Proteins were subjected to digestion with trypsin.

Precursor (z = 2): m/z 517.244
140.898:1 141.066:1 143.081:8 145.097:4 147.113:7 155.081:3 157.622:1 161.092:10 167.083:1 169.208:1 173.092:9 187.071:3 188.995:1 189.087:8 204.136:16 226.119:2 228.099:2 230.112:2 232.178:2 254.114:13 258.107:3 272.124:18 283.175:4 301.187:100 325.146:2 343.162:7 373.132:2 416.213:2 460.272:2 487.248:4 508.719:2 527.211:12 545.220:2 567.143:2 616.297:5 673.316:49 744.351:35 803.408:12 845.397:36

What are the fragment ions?
int(TA-CO) (145.097); y1 (147.113); int(PG) (155.081); a2 (161.092); int(TA) (173.092); int(GE) (187.071); b2 (189.087); y2 (204.136); int(TAG) (230.112); int(AGE) (258.107); b3-H2O (272.124); y3-H2O (283.175); y3 (301.187); b4-H2O (343.162); y4 (416.213); y5 (487.248); y6 (616.297); y7 (673.316); y8 (744.351); y9 (845.397)

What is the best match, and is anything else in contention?
1. STTAGEADPGK (prob. 99%)

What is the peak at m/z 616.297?
The peak at m/z 616.297 is y6: the last 6 residues (EADPGK), charge 1+.

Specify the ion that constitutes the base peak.
m/z 301.187, ion y3, the last 3 residues (PGK), charge 1+.

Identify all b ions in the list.
b2.